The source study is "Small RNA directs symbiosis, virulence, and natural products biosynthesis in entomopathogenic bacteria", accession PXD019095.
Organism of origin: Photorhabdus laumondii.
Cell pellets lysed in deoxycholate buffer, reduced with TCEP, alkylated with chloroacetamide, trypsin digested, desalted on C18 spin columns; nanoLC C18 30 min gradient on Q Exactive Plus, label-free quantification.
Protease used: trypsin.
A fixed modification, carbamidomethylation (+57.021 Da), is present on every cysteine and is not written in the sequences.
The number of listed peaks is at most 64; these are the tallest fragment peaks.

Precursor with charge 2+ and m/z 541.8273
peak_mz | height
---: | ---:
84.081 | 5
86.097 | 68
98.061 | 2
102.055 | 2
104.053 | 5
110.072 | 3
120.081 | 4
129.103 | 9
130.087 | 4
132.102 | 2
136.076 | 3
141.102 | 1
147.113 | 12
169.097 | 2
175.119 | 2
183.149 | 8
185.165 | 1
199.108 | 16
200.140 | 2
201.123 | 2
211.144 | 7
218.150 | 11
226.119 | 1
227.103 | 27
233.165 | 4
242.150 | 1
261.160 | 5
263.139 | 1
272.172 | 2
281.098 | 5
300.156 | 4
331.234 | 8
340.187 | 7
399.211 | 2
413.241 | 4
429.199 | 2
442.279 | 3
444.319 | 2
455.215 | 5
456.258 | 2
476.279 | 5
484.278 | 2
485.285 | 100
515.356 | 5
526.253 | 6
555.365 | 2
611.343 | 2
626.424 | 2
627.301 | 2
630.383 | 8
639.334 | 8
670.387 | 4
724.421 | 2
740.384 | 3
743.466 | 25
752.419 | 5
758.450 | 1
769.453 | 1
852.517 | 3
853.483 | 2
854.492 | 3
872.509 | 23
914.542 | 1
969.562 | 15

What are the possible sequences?
IPELDAILAK 0.99

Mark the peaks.
84.081 immonium K-NH3 | 86.097 immonium L/I | 102.055 immonium E | 129.103 y1-H2O | 130.087 y1-NH3 | 147.113 y1 | 183.149 a2 | 199.108 int. PE-CO | 200.140 y2-H2O | 201.123 y2-NH3 | 211.144 b2 | 218.150 y2 | 227.103 int. PE | 300.156 int. LDA | 331.234 y3 | 340.187 b3 | 413.241 int. LDAI | 429.199 int. ELDA | 444.319 y4 | 455.215 int. PELD | 476.279 y9-H2O++ | 485.285 y9++ | 515.356 y5 | 526.253 int. PELDA | 611.343 a6 | 630.383 y6 | 639.334 b6 | 724.421 a7 | 743.466 y7 | 752.419 b7 | 854.492 y8-H2O | 872.509 y8 | 969.562 y9